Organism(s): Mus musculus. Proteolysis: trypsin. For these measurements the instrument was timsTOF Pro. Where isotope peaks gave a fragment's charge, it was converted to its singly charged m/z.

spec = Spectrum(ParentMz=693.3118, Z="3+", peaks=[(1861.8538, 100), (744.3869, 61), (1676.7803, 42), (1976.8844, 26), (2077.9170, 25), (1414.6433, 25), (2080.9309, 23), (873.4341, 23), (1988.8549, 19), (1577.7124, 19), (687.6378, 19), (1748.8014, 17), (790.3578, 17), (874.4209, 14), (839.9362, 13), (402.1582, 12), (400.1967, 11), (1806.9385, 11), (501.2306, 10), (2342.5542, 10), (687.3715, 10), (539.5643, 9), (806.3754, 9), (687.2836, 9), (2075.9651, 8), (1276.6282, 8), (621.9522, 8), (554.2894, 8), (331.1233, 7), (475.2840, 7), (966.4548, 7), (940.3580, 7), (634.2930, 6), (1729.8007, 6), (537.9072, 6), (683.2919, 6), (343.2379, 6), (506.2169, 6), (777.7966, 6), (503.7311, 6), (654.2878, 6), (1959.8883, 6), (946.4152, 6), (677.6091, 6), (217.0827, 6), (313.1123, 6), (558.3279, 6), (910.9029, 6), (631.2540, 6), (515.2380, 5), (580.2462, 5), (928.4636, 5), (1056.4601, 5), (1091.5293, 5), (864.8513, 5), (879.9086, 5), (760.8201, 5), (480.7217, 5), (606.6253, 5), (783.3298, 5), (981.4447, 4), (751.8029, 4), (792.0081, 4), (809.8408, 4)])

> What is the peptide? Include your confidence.
1. TDNAVYHWSMEGESQPVK (0.99)

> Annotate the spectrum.
1861.8538 (y16) | 744.3869 (y7) | 1676.7803 (y14) | 1976.8844 (y17) | 1414.6433 (y12) | 873.4341 (y8) | 1577.7124 (y13) | 687.6378 (parent-NH3^3) | 874.4209 (y15^2) | 402.1582 (b4) | 400.1967 (internal VYH) | 501.2306 (b5) | 687.3715 (y6) | 687.2836 (b12-H2O^2) | 331.1233 (b3) | 1729.8007 (y15-H2O) | 343.2379 (y3) | 1959.8883 (y17-NH3) | 217.0827 (b2) | 313.1123 (b3-H2O) | 558.3279 (y5) | 1056.4601 (b9-H2O) | 760.8201 (b13^2) | 783.3298 (b7-H2O) | 751.8029 (b13-H2O^2)

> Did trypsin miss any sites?
None present.

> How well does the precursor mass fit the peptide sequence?
Compared with the calculated m/z (693.3143), the error amounts to -3.6 ppm.

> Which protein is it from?
Clathrin heavy chain 1 (Cltc, Q68FD5), residues 123 to 140 (other genes whose proteins hold it: 1).